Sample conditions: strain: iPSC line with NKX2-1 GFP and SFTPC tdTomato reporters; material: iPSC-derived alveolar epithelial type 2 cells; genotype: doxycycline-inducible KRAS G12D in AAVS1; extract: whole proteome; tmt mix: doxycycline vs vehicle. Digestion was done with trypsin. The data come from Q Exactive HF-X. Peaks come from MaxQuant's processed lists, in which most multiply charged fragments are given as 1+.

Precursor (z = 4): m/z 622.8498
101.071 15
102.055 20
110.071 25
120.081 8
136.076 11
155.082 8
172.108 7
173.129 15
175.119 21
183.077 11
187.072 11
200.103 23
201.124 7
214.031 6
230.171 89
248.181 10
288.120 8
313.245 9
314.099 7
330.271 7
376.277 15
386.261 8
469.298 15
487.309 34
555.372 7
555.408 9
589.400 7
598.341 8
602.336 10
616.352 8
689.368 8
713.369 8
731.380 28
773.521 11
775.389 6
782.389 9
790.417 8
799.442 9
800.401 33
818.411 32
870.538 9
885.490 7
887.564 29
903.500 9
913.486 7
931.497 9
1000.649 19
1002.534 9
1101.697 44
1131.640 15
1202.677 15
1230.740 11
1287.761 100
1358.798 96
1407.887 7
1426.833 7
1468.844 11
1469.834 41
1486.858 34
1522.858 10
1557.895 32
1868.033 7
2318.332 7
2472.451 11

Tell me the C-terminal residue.
Arginine, symbol R.

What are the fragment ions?
101.071 [imm Q]; 102.055 [a_1]; 172.108 [internal AQ-CO]; 173.129 [internal SL-CO]; 175.119 [y_1]; 187.072 [internal GE]; 200.103 [internal AQ]; 201.124 [internal SL]; 230.171 [whole tag]; 288.120 [internal GET]; 469.298 [b_2-H2O]; 487.309 [b_2]; 589.400 [y_3]; 598.341 [b_3-H2O]; 602.336 [internal K(+229.16)ED]; 616.352 [b_3]; 689.368 [internal K(+229.16)EDS]; 713.369 [b_4-H2O]; 731.380 [b_4]; 773.521 [y_5]; 790.417 [a_5]; 800.401 [b_5-H2O]; 818.411 [b_5]; 870.538 [y_6-NH3]; 887.564 [y_6]; 903.500 [a_6]; 913.486 [b_6-H2O]; 931.497 [b_6]; 1000.649 [y_7]; 1002.534 [b_7]; 1101.697 [y_8]; 1230.740 [y_9]; 1287.761 [y_10]; 1358.798 [y_11]; 1468.844 [y_12-H2O]; 1469.834 [y_12-NH3]; 1486.858 [y_12]; 1557.895 [y_13]

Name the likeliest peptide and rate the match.
- EK(+229.16)EDSLAQAGETINALK(+229.16)GR [high, 99%]

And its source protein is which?
Mitotic spindle assembly checkpoint protein MAD1 (MAD1L1, Q9Y6D9), residues 147 to 165.